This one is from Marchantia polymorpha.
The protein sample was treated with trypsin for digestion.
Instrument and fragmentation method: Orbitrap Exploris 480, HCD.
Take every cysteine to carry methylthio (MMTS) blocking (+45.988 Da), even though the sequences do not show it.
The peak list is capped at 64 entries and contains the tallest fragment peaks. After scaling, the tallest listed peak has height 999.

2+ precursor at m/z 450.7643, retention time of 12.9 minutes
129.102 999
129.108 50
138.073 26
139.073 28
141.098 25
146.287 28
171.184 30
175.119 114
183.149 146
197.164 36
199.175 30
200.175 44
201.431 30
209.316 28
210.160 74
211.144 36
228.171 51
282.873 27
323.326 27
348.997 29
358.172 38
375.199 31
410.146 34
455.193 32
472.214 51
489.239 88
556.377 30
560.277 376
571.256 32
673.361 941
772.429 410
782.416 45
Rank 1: KVIANAER [0.99]
Modifications: none; Formula: C38H69N13O12; Error: -5.3 ppm; Share of listed intensity explained: 57%; Cleavages seen: 6 of 7
Assigned peaks: 175.119 [y1]; 375.199 [y3]; 489.239 [y4]; 560.277 [y5]; 673.361 [y6]; 772.429 [y7]; 228.171 [b2]; 358.172 [y3-NH3]; 472.214 [y4-NH3]; 210.160 [b2-H2O]; 211.144 [b2-NH3]; 200.175 [a2]